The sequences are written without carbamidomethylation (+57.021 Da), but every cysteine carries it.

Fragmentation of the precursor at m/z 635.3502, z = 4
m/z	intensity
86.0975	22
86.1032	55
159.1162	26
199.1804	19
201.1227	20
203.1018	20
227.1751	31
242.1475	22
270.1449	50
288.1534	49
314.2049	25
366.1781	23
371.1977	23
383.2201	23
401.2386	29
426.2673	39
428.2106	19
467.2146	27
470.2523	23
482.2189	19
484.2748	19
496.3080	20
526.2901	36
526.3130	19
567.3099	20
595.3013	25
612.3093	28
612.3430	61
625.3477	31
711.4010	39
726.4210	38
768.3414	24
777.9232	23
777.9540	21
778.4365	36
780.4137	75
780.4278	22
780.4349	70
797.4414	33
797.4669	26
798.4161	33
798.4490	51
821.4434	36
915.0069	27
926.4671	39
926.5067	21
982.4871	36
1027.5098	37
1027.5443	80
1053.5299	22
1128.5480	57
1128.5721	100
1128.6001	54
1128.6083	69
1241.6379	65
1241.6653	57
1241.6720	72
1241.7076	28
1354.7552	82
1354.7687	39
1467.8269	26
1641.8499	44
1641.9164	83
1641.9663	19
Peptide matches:
- IALQN[+0.9840]AVSVSSLLLTTEATVHEIK (prob. 0.55)
- IALQ[+0.9840]NAVSVSSLLLTTEATVHEIK (prob. 0.30)
Localization is not certain.
Protein match: Chaperonin GroEL (groEL, P42383); Position in protein: 499-522; Organism: Helicobacter pylori; Precursor neutral mass: 2537.372 Da
Peak annotations under the best match: L/I immonium (86.0975), int. SSL-18 (270.1449), int. SSL (288.1534), int. SLL (314.2049), int. VHE (366.1781), int. SSLL (401.2386), b4 (426.2673), y4 (526.2901), b6-17 (595.3013), b6 (612.3430), b7 (711.4010), y6 (726.4210), y14^2 (777.9540), b8-18 (780.4278), y7 (797.4414), b8 (798.4490), y15^2 (821.4434), y8 (926.5067), y9 (1027.5443), y10 (1128.6001), y11 (1241.6720), y12 (1354.7552), y13 (1467.8269), y15 (1641.9164)

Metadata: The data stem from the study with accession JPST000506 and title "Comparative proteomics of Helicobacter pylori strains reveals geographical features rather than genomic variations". The study profiles the whole proteomes of 7 Helicobacter pylori strains by LC-MS/MS. It searches the data against a non-redundant tryptic peptide database built from 52 sequenced H. pylori genomes, so that strains without a sequenced genome can also be analysed. Strains are clustered by proteome profile and compared with genome-based clustering, and phosphorylation sites are identified. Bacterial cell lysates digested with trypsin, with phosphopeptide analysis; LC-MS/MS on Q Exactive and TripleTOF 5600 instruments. Experimental condition: organism: Helicobacter pylori. Digestion of the proteins employed trypsin.